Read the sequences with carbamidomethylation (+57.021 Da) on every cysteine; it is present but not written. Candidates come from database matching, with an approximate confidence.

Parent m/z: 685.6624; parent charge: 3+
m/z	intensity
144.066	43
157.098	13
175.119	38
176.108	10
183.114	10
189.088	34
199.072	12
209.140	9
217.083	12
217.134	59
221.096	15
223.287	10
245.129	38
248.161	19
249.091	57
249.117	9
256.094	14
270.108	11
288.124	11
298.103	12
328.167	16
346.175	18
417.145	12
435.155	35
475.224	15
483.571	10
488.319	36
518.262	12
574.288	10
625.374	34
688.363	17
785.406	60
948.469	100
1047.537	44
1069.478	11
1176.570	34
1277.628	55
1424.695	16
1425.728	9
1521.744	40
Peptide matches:
- M[Oxidation]TGEVPFTEVYCHSLIR (0.99)
Modified residues: oxidation on M1 | Chemical formula: C90H139N23O28S2 | Precursor mass error: +2.5 ppm | Matched intensity: 70% | Backbone bonds with an ion: 12 of 16 | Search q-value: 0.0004 | Source protein: Valine--tRNA ligase, mitochondrial (SMACR_05409, A0A8S8ZMW2) | Residues: 663-679
Fragment annotation: y1 at 175.119, PF-CO internal at 217.134, a2 at 221.096, PF internal at 245.129, b2 at 249.091, PFT-H2O internal at 328.167, PFT internal at 346.175, b4-H2O at 417.145, b4 at 435.155, y4 at 488.319, PFTEV internal at 574.288, y5 at 625.374, y6 at 785.406, y7 at 948.469, y8 at 1047.537, y9 at 1176.570, y10 at 1277.628, y11 at 1424.695, y12 at 1521.744

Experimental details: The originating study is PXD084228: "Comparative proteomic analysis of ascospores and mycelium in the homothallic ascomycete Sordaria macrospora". Origin (species): Sordaria macrospora. Protein digestion was performed with trypsin. Tandem mass spectra were obtained on Q Exactive HF by means of HCD fragmentation.